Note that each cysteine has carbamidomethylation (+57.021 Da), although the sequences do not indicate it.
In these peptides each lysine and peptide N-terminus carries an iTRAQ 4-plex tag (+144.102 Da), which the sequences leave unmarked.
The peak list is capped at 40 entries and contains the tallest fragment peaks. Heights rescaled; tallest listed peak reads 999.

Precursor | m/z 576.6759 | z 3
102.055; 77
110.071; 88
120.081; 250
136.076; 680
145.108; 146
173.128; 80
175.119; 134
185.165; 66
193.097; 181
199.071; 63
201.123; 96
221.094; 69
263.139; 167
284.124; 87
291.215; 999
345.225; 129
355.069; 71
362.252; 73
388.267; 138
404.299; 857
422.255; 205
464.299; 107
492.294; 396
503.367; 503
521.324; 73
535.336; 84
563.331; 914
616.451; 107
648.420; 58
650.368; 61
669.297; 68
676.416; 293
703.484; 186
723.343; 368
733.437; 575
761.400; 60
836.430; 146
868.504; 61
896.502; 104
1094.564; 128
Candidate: SLFAIGYESLVLK - secure
Mods: only the fixed ones | Monoisotopic mass: 1727.0113 Da | Mass error: -3.1 ppm | Explained intensity: 79% | Bonds covered: 11 of 12 | Precursor neutral mass: 1727.006 Da | Order taken from the database: S1-L2
Assigned peaks:
102.055; 77 Imm-E
110.071; 88 unassigned
120.081; 250 Imm-F
136.076; 680 Imm-Y
145.108; 146 cleaved tag
173.128; 80 internal SL-CO
175.119; 134 unassigned
185.165; 66 unassigned
193.097; 181 internal GY-CO
199.071; 63 unassigned
201.123; 96 internal SL
221.094; 69 internal GY
263.139; 167 unassigned
284.124; 87 unassigned
291.215; 999 y1
345.225; 129 b2
355.069; 71 unassigned
362.252; 73 unassigned
388.267; 138 unassigned
404.299; 857 y2
422.255; 205 unassigned
464.299; 107 a3
492.294; 396 b3
503.367; 503 y3
521.324; 73 unassigned
535.336; 84 a4
563.331; 914 b4
616.451; 107 y4
648.420; 58 a5
650.368; 61 unassigned
669.297; 68 unassigned
676.416; 293 b5
703.484; 186 y5
723.343; 368 unassigned
733.437; 575 b6
761.400; 60 unassigned
836.430; 146 unassigned
868.504; 61 a7
896.502; 104 b7
1094.564; 128 b9-H2O

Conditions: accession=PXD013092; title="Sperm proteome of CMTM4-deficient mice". The sample was taken from Mus musculus. Sample conditions: material: sperm; itraq mix: Cmtm4 knockout and wild type. Proteins were digested with trypsin. The instrument in this experiment was Q Exactive.